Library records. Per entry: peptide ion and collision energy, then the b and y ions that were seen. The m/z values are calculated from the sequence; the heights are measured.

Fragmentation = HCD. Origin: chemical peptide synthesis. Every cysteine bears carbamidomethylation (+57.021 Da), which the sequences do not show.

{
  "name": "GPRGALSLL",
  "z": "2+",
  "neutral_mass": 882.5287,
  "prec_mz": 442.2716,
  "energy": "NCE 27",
  "m_z": [639.357,752.441,132.102,552.325,245.186,376.724,320.182,439.241,332.218,276.666],
  "intensity": [100,96,48,20,19,11,8,3,2,1],
  "assignment": ["b7","b8","y1","b6","y2","b8²⁺","b7²⁺","b5","y3","b6²⁺"]
}

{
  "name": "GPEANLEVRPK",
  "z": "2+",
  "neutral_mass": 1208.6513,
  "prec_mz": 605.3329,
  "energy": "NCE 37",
  "m_z": [155.081,855.505,926.542,628.378,499.335,284.124,741.462,1055.584,400.267,244.166,355.161,371.235,576.822,966.500,469.204,147.113,582.288,463.775,528.296,711.331,483.754,810.399,532.280],
  "intensity": [100,78,68,67,64,63,57,35,25,21,16,10,10,5,5,4,3,2,1,1,1,1,1],
  "assignment": ["b2","y7","y8","y5","y4","b3","y6","y9","y3","y2","b4","y6²⁺","y10²⁺","b9","b5","y1","b6","y8²⁺","y9²⁺","b7","b9²⁺","b8","b10²⁺"]
}

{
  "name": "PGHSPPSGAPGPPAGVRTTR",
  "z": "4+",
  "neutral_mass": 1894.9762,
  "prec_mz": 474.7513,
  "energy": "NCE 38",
  "m_z": [554.815,506.288,477.778,429.251,155.081,318.854,717.331,175.119,370.212,379.172,788.369,474.260,618.844,662.360,359.169,476.225,760.392,857.495,710.886,292.140,533.315,377.214,394.688,238.616,254.152,286.503,330.659],
  "intensity": [100,85,50,32,19,16,16,14,13,8,8,8,6,6,6,5,4,4,4,4,3,2,2,2,2,2,2],
  "assignment": ["y11²⁺","y10²⁺","y9²⁺","y8²⁺","b2","y9³⁺","b8","y1","y11³⁺","b4","b9","y15³⁺","y13²⁺","y14²⁺","b8²⁺","b5","b17²⁺","y8","y15²⁺","b3","y4","y3","b9²⁺","b5²⁺","y7³⁺","y8³⁺","b7²⁺"]
}

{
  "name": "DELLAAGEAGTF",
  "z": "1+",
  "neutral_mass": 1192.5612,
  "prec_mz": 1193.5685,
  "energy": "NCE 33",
  "m_z": [358.161,245.077,471.245,542.282,670.341,613.319,799.383,267.134,652.294,166.086,395.193,324.155,870.420,581.257,723.331],
  "intensity": [100,56,40,30,12,12,8,8,7,5,4,3,3,3,2],
  "assignment": ["b3","b2","b4","b5","b7","b6","b8","y2","y7","y1","y4","y3","b9","y6","y8"]
}

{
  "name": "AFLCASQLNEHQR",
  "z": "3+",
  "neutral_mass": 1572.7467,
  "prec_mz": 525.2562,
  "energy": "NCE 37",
  "m_z": [683.322,796.406,219.113,1011.497,1082.534,440.236,621.786,924.465,303.178,569.279,175.119,541.771,506.252,332.197,398.707,678.328,1242.564,220.622],
  "intensity": [100,87,83,75,61,48,40,37,33,32,24,22,20,9,8,4,4,3],
  "assignment": ["y5","y6","b2","y8","y9","y3","y10²⁺","y7","y2","y4","y1","y9²⁺","y8²⁺","b3","y6²⁺","y11²⁺","y10","y3²⁺"]
}

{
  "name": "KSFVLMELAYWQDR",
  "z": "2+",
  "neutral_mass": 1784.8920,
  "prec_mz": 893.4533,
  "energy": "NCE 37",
  "m_z": [1211.551,1324.635,175.119,951.468,1080.511,838.384,767.347,1423.704,604.284,1657.804,1570.772,462.271,418.204,363.203,216.134,575.355,290.146,835.438,706.396,948.522,1019.559],
  "intensity": [100,98,65,60,60,49,32,28,24,14,13,12,12,11,10,9,7,3,3,2,2],
  "assignment": ["y9","y10","y1","y7","y8","y6","y5","y11","y4","y13","y12","b4","y3","b3","b2","b5","y2","b7","b6","b8","b9"]
}